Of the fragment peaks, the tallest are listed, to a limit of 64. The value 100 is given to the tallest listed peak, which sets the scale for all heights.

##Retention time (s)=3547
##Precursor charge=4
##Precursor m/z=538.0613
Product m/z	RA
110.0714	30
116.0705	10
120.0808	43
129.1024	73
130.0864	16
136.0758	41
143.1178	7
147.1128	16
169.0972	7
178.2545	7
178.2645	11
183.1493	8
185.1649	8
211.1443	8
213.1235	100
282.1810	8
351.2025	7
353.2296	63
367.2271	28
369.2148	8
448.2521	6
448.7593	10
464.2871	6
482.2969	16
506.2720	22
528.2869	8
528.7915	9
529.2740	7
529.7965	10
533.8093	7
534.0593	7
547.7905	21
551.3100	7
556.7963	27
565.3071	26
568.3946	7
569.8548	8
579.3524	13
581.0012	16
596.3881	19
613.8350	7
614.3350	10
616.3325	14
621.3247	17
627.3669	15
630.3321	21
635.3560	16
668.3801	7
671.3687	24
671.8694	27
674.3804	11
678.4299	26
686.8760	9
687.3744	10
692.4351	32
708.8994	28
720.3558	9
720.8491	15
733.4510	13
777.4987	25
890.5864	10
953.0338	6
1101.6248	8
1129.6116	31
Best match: IVRNLHYDTFLVIRYVK
How sure: 0.99
Alternatives: none
Modifications: none
Elemental formula: C102H161N27O24
Theoretical neutral mass: 2148.2208 Da
Share of listed intensity explained: 52%
Cleavages seen: 11 of 16
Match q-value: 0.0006
Organism: Homo sapiens
Order not fixed by the main ion series: I1-L5, I13-R14
Peak annotations: 110.0714 is imm H | 120.0808 is imm F | 129.1024 is y(1)-H2O | 130.0864 is y(1)-NH3 | 136.0758 is imm Y | 147.1128 is y(1) | 185.1649 is a(2) | 367.2271 is b(6)++ | 448.7593 is b(7)++ | 506.2720 is b(8)++ | 533.8093 is p-NH3++++ | 534.0593 is p-NH3++++ 13C | 547.7905 is b(9)-H2O++ | 556.7963 is b(9)++ | 568.3946 is a(5) | 569.8548 is y(9)++ | 581.0012 is b(14)+++ | 596.3881 is b(5) | 621.3247 is b(10)-H2O++ | 627.3669 is y(10)++ | 630.3321 is b(10)++ | 635.3560 is b(15)+++ | 668.3801 is b(16)+++ | 678.4299 is y(5) | 686.8760 is b(11)++ | 687.3744 is b(11)++ 13C | 708.8994 is y(11)++ | 733.4510 is b(6) | 777.4987 is y(6) | 890.5864 is y(7)

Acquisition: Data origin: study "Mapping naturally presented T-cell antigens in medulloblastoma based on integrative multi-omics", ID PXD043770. Species: Homo sapiens. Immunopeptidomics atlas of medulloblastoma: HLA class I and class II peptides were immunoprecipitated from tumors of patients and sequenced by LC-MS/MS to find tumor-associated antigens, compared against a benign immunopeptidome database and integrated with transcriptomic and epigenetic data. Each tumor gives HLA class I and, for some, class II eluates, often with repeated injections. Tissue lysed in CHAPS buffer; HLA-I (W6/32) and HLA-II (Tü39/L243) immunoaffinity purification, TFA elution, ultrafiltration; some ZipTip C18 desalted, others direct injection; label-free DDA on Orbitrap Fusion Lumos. Sample details: material: brain tumor tissue; clinical group: medulloblastoma; extract: HLA class II immunoprecipitation (Tü39 and L243). Measurement was carried out with no protease digestion. Which instrument and fragmentation? Orbitrap Fusion Lumos and HCD.